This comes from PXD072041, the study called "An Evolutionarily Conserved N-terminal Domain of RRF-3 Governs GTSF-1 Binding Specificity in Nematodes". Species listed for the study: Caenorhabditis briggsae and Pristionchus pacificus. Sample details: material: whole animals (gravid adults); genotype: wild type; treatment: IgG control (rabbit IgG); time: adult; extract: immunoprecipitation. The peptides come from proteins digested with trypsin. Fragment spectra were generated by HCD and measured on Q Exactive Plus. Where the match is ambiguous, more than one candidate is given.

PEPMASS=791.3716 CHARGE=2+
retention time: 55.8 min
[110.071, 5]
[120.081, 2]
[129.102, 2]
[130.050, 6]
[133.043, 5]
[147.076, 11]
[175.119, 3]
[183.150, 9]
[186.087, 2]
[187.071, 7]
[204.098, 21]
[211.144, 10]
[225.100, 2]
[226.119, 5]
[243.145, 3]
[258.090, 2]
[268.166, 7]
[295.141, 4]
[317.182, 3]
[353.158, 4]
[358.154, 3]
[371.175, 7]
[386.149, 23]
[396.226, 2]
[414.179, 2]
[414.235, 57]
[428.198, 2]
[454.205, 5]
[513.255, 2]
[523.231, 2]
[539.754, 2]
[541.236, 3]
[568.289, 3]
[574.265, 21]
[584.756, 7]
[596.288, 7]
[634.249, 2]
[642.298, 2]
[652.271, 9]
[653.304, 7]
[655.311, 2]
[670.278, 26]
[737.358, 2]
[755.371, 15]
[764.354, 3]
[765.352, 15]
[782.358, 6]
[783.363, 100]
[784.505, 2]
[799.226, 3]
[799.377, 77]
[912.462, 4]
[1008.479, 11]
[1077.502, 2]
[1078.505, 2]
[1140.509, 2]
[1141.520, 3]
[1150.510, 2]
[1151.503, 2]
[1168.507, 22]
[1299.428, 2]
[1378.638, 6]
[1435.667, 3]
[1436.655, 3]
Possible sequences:
#1 HSQTSEIPQC[Carbamidomethyl]PLGQ (confidence 0.99)
Formula: C65H104N20O24S
Bonds covered: 11 of 13
Protein match: Let-2 (WBGene00107315, A0A2A6C679)
Position in protein: 1533-1546
Taxon: Pristionchus pacificus
Order not shown by the fragments: H1-S2, P8-Q9
Peak assignments:
  110.071 imm(H)
  130.050 y1-NH3+
  133.043 imm(C(cam))
  147.076 y1+
  183.150 int IP-CO
  186.087 y2-H2O+
  187.071 y2-NH3+
  204.098 y2+
  211.144 int IP
  225.100 b2+
  226.119 int PQ
  258.090 int C[Carbamidomethyl]P
  268.166 int PLG
  317.182 y3+
  353.158 b3+
  371.175 int C[Carbamidomethyl]PL
  386.149 int PQC[Carbamidomethyl]
  396.226 y4-H2O+
  414.235 y4+
  428.198 int C[Carbamidomethyl]PLG
  454.205 b4+
  523.231 b5-H2O+
  541.236 b5+
  574.265 y5+
  584.756 b10++
  596.288 int PQC[Carbamidomethyl]PL
  652.271 b6-H2O+
  653.304 int PQC[Carbamidomethyl]PLG
  670.278 b6+
  755.371 a7+
  765.352 b7-H2O+
  782.358 p-H2O++
  783.363 b7+
  799.377 y7+
  912.462 y8+
  1008.479 b9+
  1140.509 a10+
  1141.520 a10+ iso1
  1168.507 b10+
  1378.638 b12+
  1435.667 b13+